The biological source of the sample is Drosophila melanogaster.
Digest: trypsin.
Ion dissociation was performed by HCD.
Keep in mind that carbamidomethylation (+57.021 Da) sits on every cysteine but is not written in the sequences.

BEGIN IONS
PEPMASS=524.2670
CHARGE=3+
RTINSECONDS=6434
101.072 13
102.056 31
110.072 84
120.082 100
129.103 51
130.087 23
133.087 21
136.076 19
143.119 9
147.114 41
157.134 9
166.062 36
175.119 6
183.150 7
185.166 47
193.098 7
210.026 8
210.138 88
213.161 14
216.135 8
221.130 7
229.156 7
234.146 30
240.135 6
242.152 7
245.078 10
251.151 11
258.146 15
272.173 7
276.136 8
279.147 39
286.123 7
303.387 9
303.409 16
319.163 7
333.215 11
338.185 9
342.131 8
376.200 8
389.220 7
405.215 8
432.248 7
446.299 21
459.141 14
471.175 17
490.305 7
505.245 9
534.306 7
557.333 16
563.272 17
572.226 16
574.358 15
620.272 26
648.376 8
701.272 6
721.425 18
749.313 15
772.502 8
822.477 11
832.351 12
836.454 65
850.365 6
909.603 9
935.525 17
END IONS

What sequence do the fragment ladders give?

Neutral precursor mass: 1569.779 Da, from m/z 524.2670 at charge 3+.

Start at 19.018 (water plus a proton) and follow the y series from the C-terminus:
y1 147.114: +128.096 = K
y2 234.146: +87.032 = S
y3 333.215: +99.069 = V
y4 446.299: +113.084 = L/I
y5 574.358: +128.059 = Q
y6 721.425: +147.067 = F
y7 822.477: +101.052 = T
Last y ion to MH+: 748.31 = an open gap

b ladder, read from the N-terminal end, beginning with a proton (1.007):
b1 166.062: +165.055 = H with the terminal +27.99
b2 279.147: +113.085 = L/I
b3 376.200: +97.053 = P
b4 505.245: +129.045 = E
b5 620.272: +115.027 = D
b6 749.313: +129.041 = E
b7 850.365: +101.052 = T

It matches (fo)-HLPEDETFQLVSK, which is 1569.767 Da by calculation. The masses do not tell L from I, so that choice is not read from the ladders.

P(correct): 0.90
Peaks accounted for: 120.082 -> imm(F), 110.072 -> imm(H), 129.103 -> y(1)-H2O, 185.166 -> int(LV-CO), 147.114 -> y(1), 279.147 -> b(2), 166.062 -> b(1), 102.056 -> imm(E), 234.146 -> y(2), 620.272 -> b(5), 130.087 -> y(1)-NH3, 446.299 -> y(4), 721.425 -> y(6), 471.175 -> int(PEDE), 557.333 -> y(5)-NH3, 572.226 -> int(PEDET), 574.358 -> y(5), 749.313 -> b(6), 213.161 -> int(LV), 101.072 -> imm(Q), 832.351 -> b(7)-H2O, 822.477 -> y(7), 333.215 -> y(3), 251.151 -> a(2), 245.078 -> int(ED), 505.245 -> b(4), 276.136 -> int(FQ), 342.131 -> int(PED), 376.200 -> b(3), 216.135 -> y(2)-H2O, 242.152 -> int(QL), 389.220 -> int(FQL), 850.365 -> b(7)